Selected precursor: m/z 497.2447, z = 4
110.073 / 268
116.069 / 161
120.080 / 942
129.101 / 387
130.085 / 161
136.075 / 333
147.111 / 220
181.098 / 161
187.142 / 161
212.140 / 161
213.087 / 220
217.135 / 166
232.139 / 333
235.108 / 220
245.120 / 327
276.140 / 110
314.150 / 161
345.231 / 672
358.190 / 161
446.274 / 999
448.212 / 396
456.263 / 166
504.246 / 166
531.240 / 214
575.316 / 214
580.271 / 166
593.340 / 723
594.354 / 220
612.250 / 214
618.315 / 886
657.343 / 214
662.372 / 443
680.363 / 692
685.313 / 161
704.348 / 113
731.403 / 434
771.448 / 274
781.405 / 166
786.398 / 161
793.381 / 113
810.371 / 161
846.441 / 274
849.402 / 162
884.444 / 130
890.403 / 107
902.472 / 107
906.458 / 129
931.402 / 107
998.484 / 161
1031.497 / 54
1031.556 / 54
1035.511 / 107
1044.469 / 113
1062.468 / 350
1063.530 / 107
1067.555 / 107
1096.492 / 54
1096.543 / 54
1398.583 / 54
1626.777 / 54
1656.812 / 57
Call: M(ox)KTSEKEPDPFSFTIGR [0.99]
Theoretical neutral mass: 1984.9564 Da
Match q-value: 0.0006
Identified fragments: Imm-F = 120.080 | b2-64 = 212.140 | y2 = 232.139 | b2 = 276.140 | y3 = 345.231 | y4 = 446.274 | b10^2 = 580.271 | y5 = 593.340 | y6-18 = 662.372 | y6 = 680.363 | b7-64 = 786.398 | b9-64 = 998.484 | b9-18 = 1044.469 | b9 = 1062.468

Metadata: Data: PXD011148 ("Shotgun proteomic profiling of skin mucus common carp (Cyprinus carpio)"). Sample from Cyprinus carpio. Mucus solubilized in urea/thiourea/CHAPS lysis buffer, sonicated; 1D SDS-PAGE, silver staining, in-gel trypsin digestion; nano-LC on a 25 cm PepMap C18 column, TripleTOF 5600+ with IDA library runs and SWATH quantification. Sample conditions: material: skin mucus; treatment: non-exposed control; group: non-exposed control. The proteins had been digested by trypsin. Instrument used: TripleTOF 5600.